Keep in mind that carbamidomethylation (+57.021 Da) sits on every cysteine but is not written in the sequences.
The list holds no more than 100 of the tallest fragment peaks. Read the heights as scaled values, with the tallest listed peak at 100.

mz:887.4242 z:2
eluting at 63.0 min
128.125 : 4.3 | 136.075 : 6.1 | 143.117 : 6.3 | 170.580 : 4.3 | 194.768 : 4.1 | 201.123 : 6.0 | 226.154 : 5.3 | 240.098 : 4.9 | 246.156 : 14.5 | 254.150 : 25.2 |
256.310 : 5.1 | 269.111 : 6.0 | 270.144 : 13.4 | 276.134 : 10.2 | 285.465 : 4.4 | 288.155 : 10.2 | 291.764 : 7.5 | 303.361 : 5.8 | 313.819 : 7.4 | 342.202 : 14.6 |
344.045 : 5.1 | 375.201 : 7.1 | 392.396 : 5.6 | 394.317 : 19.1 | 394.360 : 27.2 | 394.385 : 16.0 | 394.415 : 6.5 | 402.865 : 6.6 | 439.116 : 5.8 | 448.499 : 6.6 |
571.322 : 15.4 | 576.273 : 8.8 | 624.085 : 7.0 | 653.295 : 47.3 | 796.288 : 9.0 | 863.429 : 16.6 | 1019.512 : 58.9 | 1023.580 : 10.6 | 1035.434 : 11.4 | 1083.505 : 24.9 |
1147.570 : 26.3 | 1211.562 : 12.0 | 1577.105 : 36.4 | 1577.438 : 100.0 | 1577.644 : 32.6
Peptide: SSLFQQGYLDM[Oxidation]IEAR - 90%
Molecular formula: C77H120N20O26S | Monoisotopic mass: 1772.8403 Da | Backbone bonds with an ion: 6 of 14 | From protein: Putative dynactin subunit (A0A3Q0KGS9) | Protein's organism: Schistosoma mansoni | Neutral mass: 1772.834 Da | Stretches of unproven order: S1-L3, F4-Q5, G7-Y8, L9-I12, A14-R15
Matched peaks: 136.075 -> Y immonium, 246.156 -> y2, 270.144 -> b3-H2O, 288.155 -> b3, 375.201 -> y3, 571.322 -> y5-CH4SO, 863.429 -> y7, 1019.512 -> y9-CH4SO, 1083.505 -> y9, 1147.570 -> y10-CH4SO, 1211.562 -> y10

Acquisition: Origin (species): Schistosoma mansoni. Reanalysis of shotgun proteomics data from dissected esophageal fragments of adult Schistosoma mansoni worms, aimed at characterising esophageal gland proteins (such as MEG proteins) as potential vaccine antigens. The original design compared esophageal fragments with the posterior male body as a reference proteome. The sample: material: esophageal fragment of adult worm; time: adult, 45 days after mouse infection. Protease for the digest: trypsin. Acquisition instrument: Q Exactive HF.